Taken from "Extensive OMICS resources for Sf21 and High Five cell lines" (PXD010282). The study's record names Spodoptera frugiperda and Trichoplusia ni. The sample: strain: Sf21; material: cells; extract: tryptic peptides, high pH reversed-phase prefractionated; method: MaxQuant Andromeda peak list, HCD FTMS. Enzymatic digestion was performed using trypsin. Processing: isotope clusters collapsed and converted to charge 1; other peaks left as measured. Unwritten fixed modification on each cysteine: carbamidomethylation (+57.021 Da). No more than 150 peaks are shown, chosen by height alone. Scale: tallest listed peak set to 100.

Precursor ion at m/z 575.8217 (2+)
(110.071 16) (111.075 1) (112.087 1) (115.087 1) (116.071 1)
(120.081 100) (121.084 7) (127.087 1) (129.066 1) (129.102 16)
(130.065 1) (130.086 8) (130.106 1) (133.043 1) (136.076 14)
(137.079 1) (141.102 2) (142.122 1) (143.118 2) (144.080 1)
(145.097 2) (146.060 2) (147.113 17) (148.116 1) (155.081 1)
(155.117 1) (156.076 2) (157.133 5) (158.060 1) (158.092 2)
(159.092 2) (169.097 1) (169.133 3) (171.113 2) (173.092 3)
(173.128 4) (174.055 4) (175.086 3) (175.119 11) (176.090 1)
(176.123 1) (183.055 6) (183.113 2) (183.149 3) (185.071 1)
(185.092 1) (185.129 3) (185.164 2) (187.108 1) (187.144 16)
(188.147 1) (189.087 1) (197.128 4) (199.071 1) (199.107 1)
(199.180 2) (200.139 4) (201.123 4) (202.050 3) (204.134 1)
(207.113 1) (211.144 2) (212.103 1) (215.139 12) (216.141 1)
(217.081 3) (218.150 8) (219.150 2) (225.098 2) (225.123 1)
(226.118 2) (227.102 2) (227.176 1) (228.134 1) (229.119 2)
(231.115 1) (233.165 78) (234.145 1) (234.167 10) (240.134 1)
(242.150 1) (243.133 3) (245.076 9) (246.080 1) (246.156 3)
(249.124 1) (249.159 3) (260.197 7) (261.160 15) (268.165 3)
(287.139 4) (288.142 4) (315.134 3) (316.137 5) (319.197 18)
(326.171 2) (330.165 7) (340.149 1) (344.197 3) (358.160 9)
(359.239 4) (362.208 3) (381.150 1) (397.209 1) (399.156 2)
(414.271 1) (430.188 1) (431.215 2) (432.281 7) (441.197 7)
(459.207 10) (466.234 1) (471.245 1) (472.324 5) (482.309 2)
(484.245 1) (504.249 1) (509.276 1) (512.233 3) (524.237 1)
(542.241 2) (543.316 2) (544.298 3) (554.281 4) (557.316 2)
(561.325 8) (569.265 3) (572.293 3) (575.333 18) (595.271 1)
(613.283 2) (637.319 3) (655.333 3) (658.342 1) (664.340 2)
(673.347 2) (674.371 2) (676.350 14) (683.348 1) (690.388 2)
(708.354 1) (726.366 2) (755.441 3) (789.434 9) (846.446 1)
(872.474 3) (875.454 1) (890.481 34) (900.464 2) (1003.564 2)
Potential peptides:
#1 FITLDELTAK (confidence 99%)
PTMs: none
Molecular formula: C53H87N11O17
Calculated mass: 1149.6281 Da
Error: +0.6 ppm
Cleavages seen: 9 of 9
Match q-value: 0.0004
Precursor neutral mass: 1149.629 Da
Residues whose order the peaks leave open: none
What each peak is:
ion	m/z
imm. F	120.08
imm. F M+1	121.08
y1-H2O	129.10
y1-NH3	130.09
y1-H2O M+1	130.11
TA-CO internal	145.10
y1	147.11
y1 M+1	148.12
TA-H2O internal	155.08
TA internal	173.09
IT-CO internal	187.14
IT-CO internal M+1	188.15
IT-H2O internal	197.13
y2-H2O	200.14
y2-NH3	201.12
IT internal	215.14
IT internal M+1	216.14
DE-CO internal	217.08
y2	218.15
EL-H2O internal	225.12
LD internal	229.12
a2	233.17
a2 M+1	234.17
EL internal	243.13
DE internal	245.08
DE internal M+1	246.08
b2	261.16
y3	319.20
y6-NH3 2+	330.17
LDE-H2O internal	340.15
b3-H2O	344.20
LDE internal	358.16
b3	362.21
y4-H2O	414.27
y4	432.28
TLDE internal	459.21
LDEL internal	471.25
y5-H2O	543.32
y5-NH3	544.30
y5	561.33
y6-H2O	658.34
y6	676.35
y7	789.43
y8-H2O	872.47
y8	890.48
y9	1003.56